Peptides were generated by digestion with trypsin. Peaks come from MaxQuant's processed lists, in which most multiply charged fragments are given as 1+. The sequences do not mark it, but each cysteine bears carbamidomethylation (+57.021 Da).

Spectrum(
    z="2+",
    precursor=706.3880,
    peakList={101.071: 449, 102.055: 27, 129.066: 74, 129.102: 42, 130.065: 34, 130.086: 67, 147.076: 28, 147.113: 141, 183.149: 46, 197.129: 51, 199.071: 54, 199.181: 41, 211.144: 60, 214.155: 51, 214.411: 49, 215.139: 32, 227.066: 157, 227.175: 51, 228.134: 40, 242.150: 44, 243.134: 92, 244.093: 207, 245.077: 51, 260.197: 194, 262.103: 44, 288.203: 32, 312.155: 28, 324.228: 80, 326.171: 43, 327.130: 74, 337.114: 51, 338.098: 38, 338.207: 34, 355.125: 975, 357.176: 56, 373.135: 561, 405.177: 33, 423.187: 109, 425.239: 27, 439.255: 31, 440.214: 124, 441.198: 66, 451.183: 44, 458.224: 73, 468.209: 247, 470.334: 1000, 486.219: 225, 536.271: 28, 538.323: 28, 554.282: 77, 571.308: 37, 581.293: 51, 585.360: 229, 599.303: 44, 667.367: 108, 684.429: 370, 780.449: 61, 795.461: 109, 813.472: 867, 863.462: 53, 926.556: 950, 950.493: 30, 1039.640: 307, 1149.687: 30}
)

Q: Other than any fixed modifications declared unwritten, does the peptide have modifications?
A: Negative.

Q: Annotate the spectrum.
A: y1 (147.113) | y2 (260.197) | y4 (470.334) | y5 (585.360) | y6 (684.429) | y7 (813.472) | y8 (926.556) | y9 (1039.640) | b2 (245.077) | b3 (373.135) | b4 (486.219) | b5 (599.303) | y1-H2O (129.102) | y1-NH3 (130.086) | y7-H2O (795.461) | y10-H2O (1149.687) | b2-H2O (227.066) | b3-H2O (355.125) | b4-H2O (468.209) | b5-H2O (581.293) | a1 (102.055) | a4 (458.224) | a5 (571.308) | internal-PI-CO (183.149) | internal-LL-CO (199.181) | internal-PI (211.144) | internal-QL-CO (214.155) | internal-LE-CO (215.139) | internal-LL (227.175) | internal-QL (242.150) | internal-LE (243.134) | internal-DQ (244.093) | internal-VDP (312.155) | internal-PIL (324.228) | internal-DPI (326.171) | internal-DQL (357.176) | internal-VDPI (425.239) | internal-DPIL (439.255) | internal-EVDP (441.198) | Imm-Q (101.071)

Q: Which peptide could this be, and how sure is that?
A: EDQLLEVDPILK
Assignment confidence: secure

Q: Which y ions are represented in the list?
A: y1, y2, y4, y5, y6, y7, y8 and y9.

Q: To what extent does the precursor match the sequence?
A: Theory gives m/z 706.3876; the error is then +0.6 ppm.

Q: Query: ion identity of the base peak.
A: Ion: y4. m/z: 470.334. Corresponds to the last 4 residues (PILK), charge 1+.

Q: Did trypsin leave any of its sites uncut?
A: None were missed.